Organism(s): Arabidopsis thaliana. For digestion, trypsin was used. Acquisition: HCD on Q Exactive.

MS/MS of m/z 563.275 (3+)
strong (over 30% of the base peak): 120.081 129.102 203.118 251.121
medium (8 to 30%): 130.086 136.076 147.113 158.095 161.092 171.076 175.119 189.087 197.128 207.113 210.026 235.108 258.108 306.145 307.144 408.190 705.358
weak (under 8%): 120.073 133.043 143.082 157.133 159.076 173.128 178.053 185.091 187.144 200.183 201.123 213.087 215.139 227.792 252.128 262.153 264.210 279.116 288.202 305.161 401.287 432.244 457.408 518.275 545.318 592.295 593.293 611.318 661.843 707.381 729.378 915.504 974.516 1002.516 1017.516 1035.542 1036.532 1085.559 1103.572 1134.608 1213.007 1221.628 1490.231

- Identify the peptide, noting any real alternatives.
  FMSTSVGDRVSITC[+57.0215]K [99%]

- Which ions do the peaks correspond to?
  imm(F) at 120.081 | a2 at 251.121 | y1-H2O at 129.102 | y2 at 307.144 | y1 at 147.113 | y13^2 at 705.358 | y3 at 408.190 | y1-NH3 at 130.086 | y9 at 1035.542 | b2 at 279.116 | y6 at 707.381 | y9^2 at 518.275 | y12^2 at 661.843 | imm(C(cam)) at 133.043 | y11 at 1221.628 | y11^2 at 611.318 | y9-H2O at 1017.516 | y7^2 at 432.244 | y10 at 1134.608

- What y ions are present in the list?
  y1, y2, y3, y6, y7, y9, y10, y11, y12 and y13.